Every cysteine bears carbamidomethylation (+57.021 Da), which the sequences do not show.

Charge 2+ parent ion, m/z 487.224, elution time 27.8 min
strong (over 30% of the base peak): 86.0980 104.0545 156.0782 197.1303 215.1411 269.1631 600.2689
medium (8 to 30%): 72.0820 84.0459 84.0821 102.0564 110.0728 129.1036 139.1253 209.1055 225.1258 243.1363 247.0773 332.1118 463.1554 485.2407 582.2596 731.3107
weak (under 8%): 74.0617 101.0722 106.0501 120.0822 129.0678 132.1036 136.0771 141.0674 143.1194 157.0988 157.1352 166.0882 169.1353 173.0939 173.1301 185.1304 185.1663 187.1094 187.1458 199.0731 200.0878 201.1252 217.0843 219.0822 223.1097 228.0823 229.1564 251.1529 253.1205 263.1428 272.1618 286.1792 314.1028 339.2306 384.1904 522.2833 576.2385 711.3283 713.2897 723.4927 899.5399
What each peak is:
156.08 → y(1)
269.16 → y(2)
384.19 → y(3)
485.24 → y(4)
600.27 → y(5)
731.31 → y(6)
243.14 → b(2)
251.15 → y(2)-18
582.26 → y(5)-18
225.13 → b(2)-18
102.06 → a(1)
215.14 → a(2)
199.07 → internal-DT-18
217.08 → internal-DT
219.08 → internal-MD-28
247.08 → internal-MD
314.10 → internal-DTD-18
332.11 → internal-DTD
463.16 → internal-MDTD
74.06 → Imm-T
84.05 → Imm-E-18
86.10 → Imm-L/I
104.05 → Imm-M
110.07 → Imm-H
Peptide: ELMDTDLH
Certainty: 99%
Formula: C40H64N10O16S; Calculated mass: 972.4222 Da; Explained intensity: 71%; Precursor neutral mass: 972.433 Da; Termini: one end was not made by the enzyme; Residues whose order the peaks leave open: E1-L2

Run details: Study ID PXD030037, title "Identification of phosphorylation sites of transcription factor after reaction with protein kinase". Taxonomy: Malus domestica. Sample details: extract: in-gel chymotrypsin digest. Proteins were proteolysed with chymotrypsin. MS instrument: Q Exactive.